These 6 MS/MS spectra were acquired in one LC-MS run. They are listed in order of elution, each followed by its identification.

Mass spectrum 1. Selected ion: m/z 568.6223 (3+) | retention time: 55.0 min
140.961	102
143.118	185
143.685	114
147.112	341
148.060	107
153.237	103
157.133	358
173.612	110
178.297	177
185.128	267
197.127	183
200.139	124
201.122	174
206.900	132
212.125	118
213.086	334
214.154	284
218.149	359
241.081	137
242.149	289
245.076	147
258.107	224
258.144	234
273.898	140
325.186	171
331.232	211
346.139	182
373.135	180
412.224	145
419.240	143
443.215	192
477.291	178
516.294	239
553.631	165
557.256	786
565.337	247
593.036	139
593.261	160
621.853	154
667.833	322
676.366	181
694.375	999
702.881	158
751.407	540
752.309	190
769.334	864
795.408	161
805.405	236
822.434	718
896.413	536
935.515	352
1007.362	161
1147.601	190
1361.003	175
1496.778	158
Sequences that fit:
1. LAEENPDLQEAYIAK (99%)
Modified residues: none; Calculated monoisotopic mass: 1702.8414 Da; Error: +2.2 ppm; Matched intensity: 58%; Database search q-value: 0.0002; Organism: Homo sapiens
Fragment assignments:
147.112  y1
218.149  y2
331.232  y3
565.337  y5
694.375  y6
822.434  y7
935.515  y8
1147.601  y10
185.128  b2
443.215  b4
557.256  b5
769.334  b7
200.139  y2-H2O
201.122  y2-NH3
676.366  y6-H2O
805.405  y7-NH3
752.309  b7-NH3
157.133  a2
213.086  int(PD)
214.154  int(LQ-CO)
242.149  int(LQ)
258.107  int(QE)
373.135  int(EEN)

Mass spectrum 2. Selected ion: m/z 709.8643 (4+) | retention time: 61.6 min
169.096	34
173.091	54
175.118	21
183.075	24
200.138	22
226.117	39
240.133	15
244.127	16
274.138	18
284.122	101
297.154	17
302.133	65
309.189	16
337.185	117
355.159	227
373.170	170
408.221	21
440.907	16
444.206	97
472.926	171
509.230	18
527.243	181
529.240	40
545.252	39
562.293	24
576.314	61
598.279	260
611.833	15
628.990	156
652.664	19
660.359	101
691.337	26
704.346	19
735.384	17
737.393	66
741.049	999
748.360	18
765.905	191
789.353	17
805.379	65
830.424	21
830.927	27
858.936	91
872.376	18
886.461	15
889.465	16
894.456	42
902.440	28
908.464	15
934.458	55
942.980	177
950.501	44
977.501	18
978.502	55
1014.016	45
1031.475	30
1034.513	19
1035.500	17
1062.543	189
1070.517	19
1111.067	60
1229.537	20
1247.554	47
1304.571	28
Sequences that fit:
1. (+42.01)-SATAATAPPAAPAGEGGPPAPPPNLTSNRR (99%)
Modified residues: acetylation on the N-terminus; Calculated monoisotopic mass: 2835.4264 Da; Error: +0.6 ppm; Matched intensity: 87%; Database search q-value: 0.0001; Organism: Homo sapiens
Fragment assignments:
175.118  y1
576.314  y10++
611.833  y11++
408.221  y11+++
660.359  y12++
472.926  y13+++
737.393  y14++
765.905  y15++
830.424  y16++
858.936  y17++
894.456  y18++
942.980  y19++
628.990  y19+++
978.502  y20++
652.664  y20+++
1014.016  y21++
1062.543  y22++
1111.067  y23++
741.049  y23+++
302.133  b3
373.170  b4
444.206  b5
545.252  b6
183.075  b2-H2O
284.122  b3-H2O
355.159  b4-H2O
527.243  b6-H2O
598.279  b7-H2O
934.458  b11-H2O
173.091  a2
274.138  a3
169.096  int(AP)
226.117  int(PAG)
240.133  int(PAA)
244.127  int(ATA)
297.154  int(APAG)
337.185  int(APPA)
830.927  y16++ M+1

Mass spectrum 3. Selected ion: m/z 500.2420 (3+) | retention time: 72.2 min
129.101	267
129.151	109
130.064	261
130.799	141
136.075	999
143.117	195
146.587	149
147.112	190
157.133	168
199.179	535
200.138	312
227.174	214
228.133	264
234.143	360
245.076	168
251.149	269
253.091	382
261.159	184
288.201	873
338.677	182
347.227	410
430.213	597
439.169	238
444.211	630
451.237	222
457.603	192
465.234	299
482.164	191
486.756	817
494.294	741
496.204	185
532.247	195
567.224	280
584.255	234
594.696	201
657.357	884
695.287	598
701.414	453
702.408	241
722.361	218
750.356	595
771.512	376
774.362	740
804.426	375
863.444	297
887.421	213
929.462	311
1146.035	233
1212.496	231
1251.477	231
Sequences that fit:
1. DHWQQFYFLSK (99%)
Modified residues: none; Calculated monoisotopic mass: 1497.7041 Da; Error: +0.0 ppm; Matched intensity: 32%; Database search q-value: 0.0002; Organism: Homo sapiens
Fragment assignments:
147.112  y1
234.143  y2
347.227  y3
494.294  y4
657.357  y5
804.426  y6
253.091  b2
439.169  b3
567.224  b4
695.287  b5
129.101  y1-H2O
136.075  immonium Y

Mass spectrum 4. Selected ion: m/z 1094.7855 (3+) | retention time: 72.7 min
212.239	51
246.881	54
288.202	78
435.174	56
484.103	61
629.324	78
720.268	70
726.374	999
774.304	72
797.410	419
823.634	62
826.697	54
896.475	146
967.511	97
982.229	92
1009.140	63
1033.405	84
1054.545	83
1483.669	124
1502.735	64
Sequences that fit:
1. GQC(+57.02)EEGLC(+57.02)VC(+57.02)EEGYQGPDC(+57.02)SAVAPPEDLR (90%)
Modified residues: carbamidomethylation on C3, carbamidomethylation on C8, carbamidomethylation on C10 and carbamidomethylation on C19; Calculated monoisotopic mass: 3281.3370 Da; Error: -0.7 ppm; Matched intensity: 78%; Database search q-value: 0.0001; Organism: Homo sapiens
Fragment assignments:
288.202  y2
629.324  y5
726.374  y6
797.410  y7
896.475  y8
967.511  y9
1054.545  y10
1483.669  y14
774.304  b7
1033.405  b9

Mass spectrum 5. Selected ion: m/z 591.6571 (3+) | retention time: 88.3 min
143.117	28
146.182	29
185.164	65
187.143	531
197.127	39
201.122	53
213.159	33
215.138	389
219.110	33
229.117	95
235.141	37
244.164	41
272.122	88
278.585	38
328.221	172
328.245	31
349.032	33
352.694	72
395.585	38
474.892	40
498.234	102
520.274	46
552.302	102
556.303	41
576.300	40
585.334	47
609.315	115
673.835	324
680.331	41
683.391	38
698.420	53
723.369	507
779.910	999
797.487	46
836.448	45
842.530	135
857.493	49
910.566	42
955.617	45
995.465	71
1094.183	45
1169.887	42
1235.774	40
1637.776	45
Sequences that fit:
1. TLLVEDILGDERFPR (90%)
Modified residues: none; Calculated monoisotopic mass: 1771.9468 Da; Error: +1.5 ppm; Matched intensity: 71%; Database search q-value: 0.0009; Organism: Homo sapiens
Fragment assignments:
352.694  y5++
609.315  y10++
673.835  y11++
723.369  y12++
779.910  y13++
520.274  y13+++
836.448  y14++
215.138  b2
328.221  b3
197.127  b2-H2O
187.143  a2
185.164  int(LV-CO)
201.122  int(VE-CO)
213.159  int(LV)
229.117  int(VE)

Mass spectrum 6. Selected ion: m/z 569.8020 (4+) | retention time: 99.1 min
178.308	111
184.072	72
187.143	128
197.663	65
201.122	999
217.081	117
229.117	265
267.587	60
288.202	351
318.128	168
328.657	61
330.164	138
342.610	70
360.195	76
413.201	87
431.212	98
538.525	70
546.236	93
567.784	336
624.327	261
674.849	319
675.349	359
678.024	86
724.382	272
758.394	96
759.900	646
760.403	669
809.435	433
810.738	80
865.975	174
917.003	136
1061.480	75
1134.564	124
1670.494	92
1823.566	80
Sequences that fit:
1. DITDTLVAVTISEGAHHLDLR (99%)
Modified residues: none; Calculated monoisotopic mass: 2275.1808 Da; Error: -0.8 ppm; Matched intensity: 81%; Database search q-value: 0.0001; Organism: Homo sapiens
Fragment assignments:
288.202  y2
1134.564  y10
567.784  y10++
624.327  y11++
674.849  y12++
724.382  y13++
759.900  y14++
809.435  y15++
865.975  y16++
229.117  b2
330.164  b3
546.236  b5
758.394  b7
201.122  a2
217.081  int(TD)
318.128  int(TDT)
431.212  int(ITDT)
675.349  y12++ M+1
760.403  y14++ M+1

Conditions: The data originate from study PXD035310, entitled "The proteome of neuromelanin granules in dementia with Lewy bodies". Organism(s): Homo sapiens. Digestion: trypsin. Instrument: Orbitrap Fusion Lumos; fragmentation: HCD.